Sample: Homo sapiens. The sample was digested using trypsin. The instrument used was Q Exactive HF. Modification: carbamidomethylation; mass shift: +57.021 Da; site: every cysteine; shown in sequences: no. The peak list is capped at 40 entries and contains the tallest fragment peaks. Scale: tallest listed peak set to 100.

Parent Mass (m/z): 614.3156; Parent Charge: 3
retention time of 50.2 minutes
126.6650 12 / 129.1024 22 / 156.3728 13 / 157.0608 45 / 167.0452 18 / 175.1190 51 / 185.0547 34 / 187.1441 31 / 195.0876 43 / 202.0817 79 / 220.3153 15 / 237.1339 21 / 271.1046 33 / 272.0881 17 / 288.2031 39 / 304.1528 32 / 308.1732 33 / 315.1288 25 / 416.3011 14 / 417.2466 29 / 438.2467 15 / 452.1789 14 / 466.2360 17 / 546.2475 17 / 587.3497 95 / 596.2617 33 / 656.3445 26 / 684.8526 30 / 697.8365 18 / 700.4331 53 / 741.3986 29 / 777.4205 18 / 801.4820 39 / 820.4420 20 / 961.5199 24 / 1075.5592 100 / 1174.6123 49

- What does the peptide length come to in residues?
  Number of residues: 16.

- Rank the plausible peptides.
  - SNSALGHVNCTIK[+42.0106]ELR (99%)

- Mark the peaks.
  175.1190 y1
185.0547 b2-NH3
195.0876 internal GH
202.0817 b2
237.1339 internal HV
271.1046 b3-H2O
272.0881 b3-NH3
288.2031 y2
308.1732 internal LGH
417.2466 y3
587.3497 y4
656.3445 y10++
684.8526 y11++
700.4331 y5
741.3986 y12++
801.4820 y6
820.4420 y14++
961.5199 y7
1075.5592 y8
1174.6123 y9